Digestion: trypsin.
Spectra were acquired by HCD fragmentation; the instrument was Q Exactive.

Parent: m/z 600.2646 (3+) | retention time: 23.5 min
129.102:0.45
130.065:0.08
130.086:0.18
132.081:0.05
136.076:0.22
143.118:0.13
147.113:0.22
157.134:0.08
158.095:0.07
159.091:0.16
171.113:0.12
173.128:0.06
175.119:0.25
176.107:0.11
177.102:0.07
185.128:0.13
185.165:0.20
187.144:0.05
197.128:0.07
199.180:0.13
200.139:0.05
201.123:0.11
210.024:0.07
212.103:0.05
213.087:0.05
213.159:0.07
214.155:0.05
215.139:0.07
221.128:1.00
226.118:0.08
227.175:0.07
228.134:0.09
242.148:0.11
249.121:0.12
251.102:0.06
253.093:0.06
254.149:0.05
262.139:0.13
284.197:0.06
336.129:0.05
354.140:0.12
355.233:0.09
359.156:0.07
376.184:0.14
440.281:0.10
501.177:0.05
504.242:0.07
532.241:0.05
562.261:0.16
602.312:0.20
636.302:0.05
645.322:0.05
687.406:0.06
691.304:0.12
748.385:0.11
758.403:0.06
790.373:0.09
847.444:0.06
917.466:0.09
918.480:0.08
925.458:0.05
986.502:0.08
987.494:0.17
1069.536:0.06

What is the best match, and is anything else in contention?
TFTDHM[Oxidation]LM[Oxidation]VEWNDK
Assignment confidence: confident, 99%

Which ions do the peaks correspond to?
m/z 129.102: y(1)-H2O
m/z 130.086: y(1)-NH3
m/z 147.113: y(1)
m/z 159.091: Imm-W
m/z 221.128: a(2)
m/z 249.121: b(2)
m/z 262.139: y(2)
m/z 336.129: int(TDH-H2O)
m/z 354.140: int(TDH)
m/z 359.156: y(3)-NH3
m/z 376.184: y(3)
m/z 501.177: int(TDHM[Oxidation])
m/z 562.261: y(4)
m/z 691.304: y(5)
m/z 790.373: y(6)